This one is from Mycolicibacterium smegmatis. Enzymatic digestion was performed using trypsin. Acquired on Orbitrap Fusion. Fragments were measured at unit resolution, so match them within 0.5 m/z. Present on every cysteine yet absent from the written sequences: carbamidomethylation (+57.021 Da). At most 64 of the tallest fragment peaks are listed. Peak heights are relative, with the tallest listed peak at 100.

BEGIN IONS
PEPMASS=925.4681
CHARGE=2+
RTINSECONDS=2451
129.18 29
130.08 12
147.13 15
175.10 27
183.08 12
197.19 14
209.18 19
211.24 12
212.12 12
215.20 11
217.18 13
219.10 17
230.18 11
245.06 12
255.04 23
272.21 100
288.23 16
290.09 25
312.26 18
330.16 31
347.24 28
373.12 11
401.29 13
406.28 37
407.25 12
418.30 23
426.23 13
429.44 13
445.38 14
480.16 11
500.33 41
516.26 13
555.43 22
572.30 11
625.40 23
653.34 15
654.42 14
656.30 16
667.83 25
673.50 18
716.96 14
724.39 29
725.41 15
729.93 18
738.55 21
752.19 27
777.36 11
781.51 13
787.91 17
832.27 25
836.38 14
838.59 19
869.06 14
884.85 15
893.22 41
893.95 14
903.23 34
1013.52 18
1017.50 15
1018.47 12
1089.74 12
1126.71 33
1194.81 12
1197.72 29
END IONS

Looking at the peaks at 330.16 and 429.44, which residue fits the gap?
It works out to 99.28, which fits valine (V) (residue mass 99.07).

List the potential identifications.
LTDVSHAIEVETHAAEK [confident]

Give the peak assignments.
1126.71 y10 | 330.16 b3 | 724.39 b7 | 1197.72 y11 | 129.18 y1-H2O | 347.24 y3 | 625.40 a6 | 418.30 y4 | 555.43 y5 | 312.26 b3-H2O | 1013.52 y9 | 656.30 y6 | 653.34 b6 | 147.13 y1 | 725.41 b7+i | 197.19 b2-H2O | 869.06 y16(2+) | 516.26 b5 | 429.44 b4 | 401.29 a4 or y4-NH3 | 215.20 b2

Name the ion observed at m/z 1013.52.
m/z: 1013.52 | Ion: y9 | Description: the last 9 residues (EVETHAAEK), charge 1+

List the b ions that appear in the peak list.
b2, b3, b4, b5, b6 and b7.

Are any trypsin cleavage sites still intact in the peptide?
Missed sites: 0.